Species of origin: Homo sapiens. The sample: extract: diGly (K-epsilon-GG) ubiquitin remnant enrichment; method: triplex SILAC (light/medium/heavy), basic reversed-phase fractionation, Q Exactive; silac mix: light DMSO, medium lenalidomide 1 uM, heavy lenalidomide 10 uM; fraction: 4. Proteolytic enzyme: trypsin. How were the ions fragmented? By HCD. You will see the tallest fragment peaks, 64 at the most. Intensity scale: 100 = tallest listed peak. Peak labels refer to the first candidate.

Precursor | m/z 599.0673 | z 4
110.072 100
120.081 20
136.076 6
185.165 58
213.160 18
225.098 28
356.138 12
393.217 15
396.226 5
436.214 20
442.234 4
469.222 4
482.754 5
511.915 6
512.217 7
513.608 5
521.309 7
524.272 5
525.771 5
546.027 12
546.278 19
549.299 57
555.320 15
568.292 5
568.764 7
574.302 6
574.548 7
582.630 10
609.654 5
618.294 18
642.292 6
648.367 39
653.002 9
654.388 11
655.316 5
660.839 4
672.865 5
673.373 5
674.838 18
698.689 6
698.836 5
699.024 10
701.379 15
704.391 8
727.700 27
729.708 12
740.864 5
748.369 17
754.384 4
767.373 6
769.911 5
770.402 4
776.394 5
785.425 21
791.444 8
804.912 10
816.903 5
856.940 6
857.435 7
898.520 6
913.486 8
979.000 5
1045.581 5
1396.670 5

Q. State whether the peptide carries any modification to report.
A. Negative.

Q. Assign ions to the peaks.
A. 436.21: y4+, 549.30: y5+ +L, 648.37: y6+ +V, 785.43: y7+ +H, 393.22: y7++, 898.52: y8+ +L, 1045.58: y9+ +F, 672.87: y12++ +GEI, 701.38: y13++ +G, 769.91: y14++ +H, 513.61: y14+++, 856.94: y16++ +SS, 913.49: y17++ +L, 979.00: y18++ +M, 653.00: y18+++, 698.69: y19+++ +H, 524.27: y19++++, 727.70: y20+++ +S, 546.03: y20++++, 574.30: y21++++ +I, 213.16: b2+ +VI, 568.29: b5+ +SHM, 618.29: b12++, 674.84: b13++ +I, 748.37: b14++ +F, 804.91: b15++ +L, 582.63: b16+++ +H, 185.17: a2+, 225.10: internal SH, 356.14: internal SHM, 469.22: internal ISHM, 110.07: imm H, 120.08: imm F, 546.28: y20++++ 13C, 574.55: y21++++ 13C, 673.37: y12++ 13C, 699.02: y19+++ 13C, 857.44: y16++ 13C

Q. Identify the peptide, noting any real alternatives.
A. VISHMLSSHGGEIFLHVLSSSR
Certainty: confident
Next best: -